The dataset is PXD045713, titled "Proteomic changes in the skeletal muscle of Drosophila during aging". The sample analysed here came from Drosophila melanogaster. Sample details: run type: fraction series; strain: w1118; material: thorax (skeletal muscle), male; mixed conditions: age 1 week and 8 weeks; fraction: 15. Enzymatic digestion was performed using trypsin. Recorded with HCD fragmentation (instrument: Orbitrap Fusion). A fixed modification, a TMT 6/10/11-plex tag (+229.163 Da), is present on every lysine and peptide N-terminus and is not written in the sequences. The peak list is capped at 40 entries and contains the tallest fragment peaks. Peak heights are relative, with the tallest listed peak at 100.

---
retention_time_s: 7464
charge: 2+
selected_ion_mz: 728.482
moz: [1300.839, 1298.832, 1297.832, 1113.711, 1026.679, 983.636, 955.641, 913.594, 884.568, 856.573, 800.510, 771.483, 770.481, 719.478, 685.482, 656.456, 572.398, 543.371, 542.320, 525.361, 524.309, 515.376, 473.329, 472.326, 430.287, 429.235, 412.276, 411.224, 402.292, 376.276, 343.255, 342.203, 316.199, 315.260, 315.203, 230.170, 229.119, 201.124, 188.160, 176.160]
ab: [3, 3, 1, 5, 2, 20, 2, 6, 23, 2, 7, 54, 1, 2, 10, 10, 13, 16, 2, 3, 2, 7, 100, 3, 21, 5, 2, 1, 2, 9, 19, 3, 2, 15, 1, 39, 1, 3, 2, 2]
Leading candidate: ISILDIVPK (prob. 0.99)
Modified residues: only the fixed ones
Molecular formula: C63[13C]8H124N12[15N]2O17
Calculated mass: 1454.9478 Da
Explained intensity: 94%
Cleavages seen: 8 of 8
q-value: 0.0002
Source protein: Fructose-1,6-bisphosphatase isozyme 2 (Fbp, A0A0U1RVK6)
Residues: 311-319
Protein's organism: Drosophila melanogaster
Assigned peaks: 473.329: y2 | 771.483: b5 | 230.170: tag ion | 884.568: b6 | 430.287: b2 | 983.636: b7 | 343.255: b1 | 543.371: b3 | 315.260: a1 | 572.398: y3 | 685.482: y4 | 656.456: b4 | 376.276: y1 | 515.376: a3 | 800.510: y5 | 913.594: y6 | 429.235: int SILD | 1113.711: y8 | 525.361: b3-H2O | 342.203: int ILD | 201.124: int SI | 856.573: a6 | 719.478: prec-H2O^2+ | 412.276: b2-H2O | 402.292: a2 | 955.641: a7 | 1026.679: y7 | 229.119: int LD